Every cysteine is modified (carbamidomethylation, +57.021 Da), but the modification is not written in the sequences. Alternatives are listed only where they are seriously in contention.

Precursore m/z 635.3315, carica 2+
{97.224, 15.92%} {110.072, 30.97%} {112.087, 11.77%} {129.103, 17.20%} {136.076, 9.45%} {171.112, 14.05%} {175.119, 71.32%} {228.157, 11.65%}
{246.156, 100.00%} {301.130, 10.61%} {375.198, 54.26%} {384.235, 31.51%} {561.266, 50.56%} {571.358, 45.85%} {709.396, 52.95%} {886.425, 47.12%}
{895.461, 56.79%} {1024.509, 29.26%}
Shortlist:
1) VAGRPLDADEAR [99%]
PTMs: none | Formula: C52H88N18O19 | Precursor mass error: +0.9 ppm | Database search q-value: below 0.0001 | Source protein: o-succinylbenzoate synthase (menC, Q1D6J8) | Protein positions: 183-194 | Residues the ladder does not order: V1-A2, G3-R4, P5-D7, A8-D9
Ions assigned: Imm-R-NH3 = 112.087, b2 = 171.112, y1 = 175.119, y2 = 246.156, y3 = 375.198, b4 = 384.235, y5 = 561.266, b7 = 709.396, y8 = 886.425, b9 = 895.461, b10 = 1024.509

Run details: The sample analysed here came from Myxococcus xanthus DK 1622. Digestion was done with trypsin. The experiment used Q Exactive as its mass spectrometer.